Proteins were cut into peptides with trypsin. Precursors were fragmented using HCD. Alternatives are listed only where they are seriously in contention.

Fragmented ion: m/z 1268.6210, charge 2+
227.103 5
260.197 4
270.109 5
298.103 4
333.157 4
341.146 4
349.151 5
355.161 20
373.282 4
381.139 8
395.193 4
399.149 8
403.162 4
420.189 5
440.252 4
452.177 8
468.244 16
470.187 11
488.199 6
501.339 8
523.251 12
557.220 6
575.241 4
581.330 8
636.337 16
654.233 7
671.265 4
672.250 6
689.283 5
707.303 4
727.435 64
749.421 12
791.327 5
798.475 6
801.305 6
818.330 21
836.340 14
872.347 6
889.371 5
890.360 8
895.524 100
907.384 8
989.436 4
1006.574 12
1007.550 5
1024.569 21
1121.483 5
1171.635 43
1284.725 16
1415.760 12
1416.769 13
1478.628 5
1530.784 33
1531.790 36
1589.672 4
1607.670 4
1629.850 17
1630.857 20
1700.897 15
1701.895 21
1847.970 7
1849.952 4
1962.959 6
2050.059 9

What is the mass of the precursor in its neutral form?
The expression (m/z − 1.00728) × 2 evaluates to 2535.227 Da.

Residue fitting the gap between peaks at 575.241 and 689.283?
The residue matching the gap of 114.042 is asparagine (N), residue mass 114.043.

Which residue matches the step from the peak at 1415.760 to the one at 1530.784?
The gap comes to 115.024. The residue that fits is aspartate (D), residue mass 115.027.

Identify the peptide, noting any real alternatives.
{"EADTASNFAVDMIFEPAPEQIIK": 0.99}

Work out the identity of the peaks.
227.103 internal EP, 260.197 y2, 298.103 b3-H2O, 333.157 internal NFA, 349.151 internal SNF, 355.161 internal PEQ, 373.282 y3, 395.193 internal EPAP, 399.149 b4-H2O, 420.189 internal ASNF, 468.244 internal PEQI, 470.187 b5-H2O, 488.199 b5, 501.339 y4, 523.251 internal PAPEQ, 557.220 b6-H2O, 575.241 b6, 581.330 internal PEQII, 636.337 internal PAPEQI, 671.265 b7-H2O, 672.250 b7-NH3, 689.283 b7, 727.435 y6, 798.475 y7, 818.330 b8-H2O, 836.340 b8, 889.371 b9-H2O, 890.360 b9-NH3, 895.524 y8, 907.384 b9, 989.436 b10-NH3, 1006.574 y9-H2O, 1007.550 y9-NH3, 1024.569 y9, 1121.483 b11, 1171.635 y10, 1284.725 y11, 1415.760 y12, 1416.769 y12 iso1, 1530.784 y13, 1531.790 y13 iso1, 1629.850 y14, 1630.857 y14 iso1, 1700.897 y15, 1701.895 y15 iso1, 1847.970 y16

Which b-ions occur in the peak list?
b5, b6, b7, b8, b9 and b11.

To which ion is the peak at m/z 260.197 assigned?
The ion at m/z 260.197 is y2, corresponding to the last 2 residues (IK), charge 1+.